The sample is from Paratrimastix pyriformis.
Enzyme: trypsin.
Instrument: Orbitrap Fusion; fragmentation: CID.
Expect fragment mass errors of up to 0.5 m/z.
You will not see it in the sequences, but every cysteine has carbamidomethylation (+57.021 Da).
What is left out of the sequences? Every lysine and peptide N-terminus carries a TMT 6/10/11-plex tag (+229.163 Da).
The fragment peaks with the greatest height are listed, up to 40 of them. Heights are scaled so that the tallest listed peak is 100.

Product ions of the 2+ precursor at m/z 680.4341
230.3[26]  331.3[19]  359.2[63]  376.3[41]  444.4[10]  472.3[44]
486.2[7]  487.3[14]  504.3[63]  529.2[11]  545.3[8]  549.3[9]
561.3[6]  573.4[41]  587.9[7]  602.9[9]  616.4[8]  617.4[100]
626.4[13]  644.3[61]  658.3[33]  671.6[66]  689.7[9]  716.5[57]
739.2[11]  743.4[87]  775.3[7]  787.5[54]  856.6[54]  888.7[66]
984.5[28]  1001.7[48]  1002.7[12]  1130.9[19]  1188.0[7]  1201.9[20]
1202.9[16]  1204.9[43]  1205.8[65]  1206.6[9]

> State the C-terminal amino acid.
Lysine [K].

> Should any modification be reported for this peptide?
Modifications to report: none.

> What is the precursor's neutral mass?
The value is 1358.854 Da, the product of (m/z − 1.00728) and 2.

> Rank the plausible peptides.
ELTAVIQK
Match confidence: very strong

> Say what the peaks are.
{"a1": 331.3, "b1": 359.2, "y1": 376.3, "a2": 444.4, "b2": 472.3, "y2-H2O": 486.2, "y2-NH3": 487.3, "y2": 504.3, "a3": 545.3, "b3": 573.4, "a4": 616.4, "y3": 617.4, "b4-H2O": 626.4, "b4": 644.3, "precursor-H2O^2": 671.6, "y4": 716.5, "b5": 743.4, "y5": 787.5, "b6": 856.6, "y6": 888.7, "b7": 984.5, "y7": 1001.7, "y7+i": 1002.7}

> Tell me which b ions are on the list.
b1, b2, b3, b4, b5, b6 and b7.

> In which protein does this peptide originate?
40S ribosomal protein S3 (PAPYR_4798, A0ABQ8ULE9), residues 70 to 77.

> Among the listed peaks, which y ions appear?
y1, y2, y3, y4, y5, y6 and y7.

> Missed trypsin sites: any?
It has none.